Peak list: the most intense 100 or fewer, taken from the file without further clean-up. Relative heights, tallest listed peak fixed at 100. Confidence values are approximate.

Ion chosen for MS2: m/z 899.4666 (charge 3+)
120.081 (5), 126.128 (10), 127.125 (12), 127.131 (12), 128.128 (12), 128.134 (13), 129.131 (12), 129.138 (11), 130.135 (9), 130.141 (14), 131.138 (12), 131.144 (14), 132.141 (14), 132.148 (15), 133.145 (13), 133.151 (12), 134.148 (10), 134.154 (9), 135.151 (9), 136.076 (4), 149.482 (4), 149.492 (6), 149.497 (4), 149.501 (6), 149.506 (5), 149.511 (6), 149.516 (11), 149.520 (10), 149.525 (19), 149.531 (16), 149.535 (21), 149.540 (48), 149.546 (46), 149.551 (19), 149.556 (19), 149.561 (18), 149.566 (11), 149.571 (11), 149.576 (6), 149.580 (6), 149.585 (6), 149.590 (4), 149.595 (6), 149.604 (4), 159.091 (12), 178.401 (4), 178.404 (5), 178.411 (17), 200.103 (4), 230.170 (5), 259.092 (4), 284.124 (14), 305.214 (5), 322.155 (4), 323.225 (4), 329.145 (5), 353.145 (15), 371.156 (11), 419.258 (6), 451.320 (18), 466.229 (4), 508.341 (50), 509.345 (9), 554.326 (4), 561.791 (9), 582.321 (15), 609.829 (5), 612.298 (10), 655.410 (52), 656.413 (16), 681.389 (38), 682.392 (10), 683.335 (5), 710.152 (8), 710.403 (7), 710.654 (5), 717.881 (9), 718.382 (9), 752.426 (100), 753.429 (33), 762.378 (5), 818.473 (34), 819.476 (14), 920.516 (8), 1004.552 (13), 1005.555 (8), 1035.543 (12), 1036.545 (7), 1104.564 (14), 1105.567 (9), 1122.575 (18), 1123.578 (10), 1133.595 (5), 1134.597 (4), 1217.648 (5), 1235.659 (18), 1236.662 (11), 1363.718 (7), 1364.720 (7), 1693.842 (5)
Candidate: [TMTpro]-NYVAPADSIQAEEWYFGK[TMTpro]
P(correct): 99%
Mods: a TMTpro tag on the N-terminus and a TMTpro tag on K18; Calculated monoisotopic mass: 2695.3779 Da; Precursor error: +0.0 ppm; Intensity explained: 66%; Backbone bonds with an ion: 15 of 17; Protein: Tyrosine-protein kinase Yes (YES1, P07947); Specificity: one end was not made by the enzyme; Residues whose order the peaks leave open: P5-A6, A11-E12
Interpreted peaks: Imm-F (120.081); reporter (126.128); reporter (127.125); reporter (127.131); reporter (128.128); reporter (128.134); reporter (129.131); reporter (129.138); reporter (130.135); reporter (130.141); reporter (131.138); reporter (131.144); reporter (132.141); reporter (132.148); reporter (133.145); reporter (133.151); reporter (134.148); reporter (134.154); reporter (135.151); Imm-Y (136.076); Imm-W (159.091); int QA (200.103); int EE (259.092); int PAD (284.124); intact tag (305.214); int QAE (329.145); int PADS (371.156); b1 (419.258); y1 (451.320); y2 (508.341); y2 13C (509.345); a2 (554.326); b2 (582.321); int PADSIQ (612.298); y3 (655.410); y3 13C (656.413); b3 (681.389); b3 13C (682.392); b4 (752.426); b4 13C (753.429); y4 (818.473); y4 13C (819.476); b6 (920.516); y5 (1004.552); y5 13C (1005.555); b7 (1035.543); b7 13C (1036.545); b8-18 (1104.564); b8-18 13C (1105.567); b8 (1122.575); b8 13C (1123.578); y6 (1133.595); y6 13C (1134.597); b9-18 (1217.648); b9 (1235.659); b9 13C (1236.662); b10 (1363.718); b10 13C (1364.720)

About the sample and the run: Origin (species): Homo sapiens. Sample details: strain: HCT116; material: cell lysate; extract: soluble fraction after 48-58 °C heat gradient; multiplexed treatments: water control, O-acetyl-ADP-ribose, ADP-ribose, nicotinamide, NAD, AMP (1 mM each). Proteolysis: trypsin. The mass spectrometer used was Orbitrap Fusion Lumos, with HCD as the fragmentation method.